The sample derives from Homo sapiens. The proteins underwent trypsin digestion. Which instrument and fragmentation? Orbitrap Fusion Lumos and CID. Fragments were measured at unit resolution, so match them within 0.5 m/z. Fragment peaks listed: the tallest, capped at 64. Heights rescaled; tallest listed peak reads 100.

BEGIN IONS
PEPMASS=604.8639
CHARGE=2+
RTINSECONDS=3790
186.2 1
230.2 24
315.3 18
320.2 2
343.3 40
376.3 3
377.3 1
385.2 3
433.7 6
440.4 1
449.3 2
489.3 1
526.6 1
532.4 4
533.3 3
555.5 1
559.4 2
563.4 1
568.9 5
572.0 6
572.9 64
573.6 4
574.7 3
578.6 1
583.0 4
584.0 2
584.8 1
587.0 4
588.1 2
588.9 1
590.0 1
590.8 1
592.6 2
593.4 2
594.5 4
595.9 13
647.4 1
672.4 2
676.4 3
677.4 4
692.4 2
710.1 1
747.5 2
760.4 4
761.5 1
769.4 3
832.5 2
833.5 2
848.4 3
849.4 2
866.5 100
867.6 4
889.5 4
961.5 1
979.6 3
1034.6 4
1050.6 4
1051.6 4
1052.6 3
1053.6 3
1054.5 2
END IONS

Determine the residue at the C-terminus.
Arginine, written R.

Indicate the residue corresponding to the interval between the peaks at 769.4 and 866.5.
Observed 97.1, residue mass 97.1, matched to proline (P).

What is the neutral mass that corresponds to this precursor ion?
(m/z − 1.00728) × 2 = 1207.713 Da.

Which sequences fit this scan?
[TMT6plex]-IPPPIGTER
Match probability: 95%

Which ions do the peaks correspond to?
315.3 [a1], 343.3 [b1], 385.2 [y7^2], 433.7 [y8^2], 595.9 [prec-18^2], 672.4 [y6], 769.4 [y7], 848.4 [y8-18], 866.5 [y8], 867.6 [y8 iso1], 1034.6 [b8]

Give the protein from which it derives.
Ankyrin repeat and KH domain-containing protein 1 (ANKHD1, Q8IWZ3), residues 2364 to 2372.

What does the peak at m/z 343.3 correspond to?
At m/z 343.3: b1, corresponding to the first residue (I), charge 1+.

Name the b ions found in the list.
b1 and b8.

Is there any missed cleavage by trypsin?
There are none.